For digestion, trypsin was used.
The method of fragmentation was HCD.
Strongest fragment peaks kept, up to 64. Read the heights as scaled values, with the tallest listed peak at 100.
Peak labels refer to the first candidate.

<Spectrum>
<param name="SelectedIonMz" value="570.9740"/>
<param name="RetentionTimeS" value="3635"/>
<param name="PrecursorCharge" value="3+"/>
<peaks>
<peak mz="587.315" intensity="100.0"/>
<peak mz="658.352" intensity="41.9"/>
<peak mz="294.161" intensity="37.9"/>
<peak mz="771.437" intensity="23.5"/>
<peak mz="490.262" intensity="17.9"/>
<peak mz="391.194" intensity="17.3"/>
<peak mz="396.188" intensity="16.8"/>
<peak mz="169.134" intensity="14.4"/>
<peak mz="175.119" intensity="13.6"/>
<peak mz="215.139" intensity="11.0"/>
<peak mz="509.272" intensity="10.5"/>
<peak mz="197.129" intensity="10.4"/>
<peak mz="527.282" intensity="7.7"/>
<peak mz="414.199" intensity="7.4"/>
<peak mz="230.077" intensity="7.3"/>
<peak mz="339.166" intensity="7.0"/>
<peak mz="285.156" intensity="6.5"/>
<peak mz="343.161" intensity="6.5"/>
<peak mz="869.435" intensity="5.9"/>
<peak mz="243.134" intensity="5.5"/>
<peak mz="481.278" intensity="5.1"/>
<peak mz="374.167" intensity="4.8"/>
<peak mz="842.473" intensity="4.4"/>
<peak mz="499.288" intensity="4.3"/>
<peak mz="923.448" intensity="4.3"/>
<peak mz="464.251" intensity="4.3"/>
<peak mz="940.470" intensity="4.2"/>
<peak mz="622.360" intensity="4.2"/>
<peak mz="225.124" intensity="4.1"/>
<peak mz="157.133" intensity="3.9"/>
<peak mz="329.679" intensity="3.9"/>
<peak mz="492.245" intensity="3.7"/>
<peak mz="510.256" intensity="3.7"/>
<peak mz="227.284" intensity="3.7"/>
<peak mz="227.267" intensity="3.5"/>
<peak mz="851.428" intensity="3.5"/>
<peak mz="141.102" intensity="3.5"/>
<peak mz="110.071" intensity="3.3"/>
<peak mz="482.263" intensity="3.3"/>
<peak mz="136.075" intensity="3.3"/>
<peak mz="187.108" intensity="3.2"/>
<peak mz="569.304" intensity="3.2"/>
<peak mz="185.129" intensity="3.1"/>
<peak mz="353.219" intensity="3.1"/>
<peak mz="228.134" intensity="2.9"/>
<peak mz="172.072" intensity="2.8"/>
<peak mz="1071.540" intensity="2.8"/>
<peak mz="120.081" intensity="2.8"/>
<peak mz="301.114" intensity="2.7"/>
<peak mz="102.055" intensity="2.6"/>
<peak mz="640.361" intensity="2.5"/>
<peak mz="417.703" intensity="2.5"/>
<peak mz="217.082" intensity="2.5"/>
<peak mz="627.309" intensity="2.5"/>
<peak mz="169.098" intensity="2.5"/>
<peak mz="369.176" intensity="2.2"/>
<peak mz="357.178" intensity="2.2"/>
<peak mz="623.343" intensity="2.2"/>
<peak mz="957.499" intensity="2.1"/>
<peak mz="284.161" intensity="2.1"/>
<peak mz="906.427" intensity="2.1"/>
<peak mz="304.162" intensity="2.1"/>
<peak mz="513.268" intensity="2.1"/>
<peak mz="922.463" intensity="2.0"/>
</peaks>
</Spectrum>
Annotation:
* 102.06 = a1
* 141.10 = AP-CO internal
* 157.13 = AL-CO internal
* 169.10 = AP internal
* 169.13 = PV-CO internal
* 172.07 = NG internal
* 175.12 = y1
* 185.13 = AL internal
* 187.11 = VS internal
* 197.13 = PV internal
* 215.14 = a2
* 217.08 = SE internal
* 225.12 = b2-H2O
* 228.13 = LN internal
* 230.08 = ND internal
* 243.13 = b2
* 284.16 = PVS internal
* 285.16 = y5-H2O++
* 294.16 = y5++
* 301.11 = NDA internal
* 304.16 = y2
* 329.68 = y6++
* 339.17 = b3-H2O
* 343.16 = LND internal
* 353.22 = ALAP internal
* 357.18 = b3
* 374.17 = y3-NH3
* 391.19 = y3
* 396.19 = b4-H2O
* 414.20 = b4
* 490.26 = y4
* 499.29 = a5
* 509.27 = b5-H2O
* 510.26 = b5-NH3
* 527.28 = b5
* 569.30 = y5-H2O
* 587.32 = y5
* 622.36 = b6-H2O
* 623.34 = b6-NH3
* 640.36 = b6
* 658.35 = y6
* 771.44 = y7
* 842.47 = y8
* 851.43 = b8-H2O
* 869.44 = b8
* 922.46 = b9-H2O
* 923.45 = b9-NH3
* 940.47 = b9
* 957.50 = y9
* 1071.54 = y10
Sequences that fit:
- ELNGLLNDALAPVSER, 99%
PTMs: none
Molecular formula: C73H123N21O26
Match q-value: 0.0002